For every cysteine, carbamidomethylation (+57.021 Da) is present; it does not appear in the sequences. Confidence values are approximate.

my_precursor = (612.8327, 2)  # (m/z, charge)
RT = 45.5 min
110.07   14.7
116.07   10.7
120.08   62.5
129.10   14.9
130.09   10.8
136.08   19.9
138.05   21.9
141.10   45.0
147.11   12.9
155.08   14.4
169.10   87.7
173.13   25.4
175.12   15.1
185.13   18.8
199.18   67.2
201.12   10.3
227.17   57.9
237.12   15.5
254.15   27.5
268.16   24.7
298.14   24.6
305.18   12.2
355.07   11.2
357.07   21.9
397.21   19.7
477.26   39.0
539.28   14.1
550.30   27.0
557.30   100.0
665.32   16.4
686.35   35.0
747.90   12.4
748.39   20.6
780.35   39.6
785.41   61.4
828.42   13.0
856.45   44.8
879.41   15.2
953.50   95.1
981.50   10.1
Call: GTLPAVEPFQR[Label:13C(6)15N(4)]
ID confidence: very high, 99%
PTMs: a heavy SILAC label on R11 | Formula: C49[13C]6H87N11[15N]4O16 | Mass error: -2.4 ppm | Backbone bonds with an ion: 6 of 10 | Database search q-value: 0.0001 | From protein: DNA-directed RNA polymerases I and III subunit RPAC2 (POLR1D, P0DPB6) | Protein positions: 88-98 | Observed mass: 1223.651 Da | Order taken from the database: G1-L3, P8-Q10
Fragment assignments:
185.13  y_1
557.30  y_4
686.35  y_5
785.41  y_6
856.45  y_7
953.50  y_8
477.26  y_8++
254.15  b_3-H2O
268.16  internal PAV
397.21  internal PAVE
120.08  F immonium

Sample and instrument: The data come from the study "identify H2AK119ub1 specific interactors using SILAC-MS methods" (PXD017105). Species of origin: Homo sapiens. SILAC-labelled 293T nuclear extract; pull-down with biotinylated H2A or H2AK119ub1 mononucleosomes on streptavidin beads; light and heavy eluates combined, in-gel digested; nano-LC-MS/MS on Easy nLC 1000 with Q Exactive. Sample conditions: strain: HEK293T; material: nuclear extract pull-down; extract: mononucleosome pull-down, in-gel digest; bait: H2AK119ub1 mononucleosome and unmodified H2A mononucleosome mixed. Proteins were cut into peptides with trypsin. The instrument was Q Exactive, and the fragmentation method was HCD.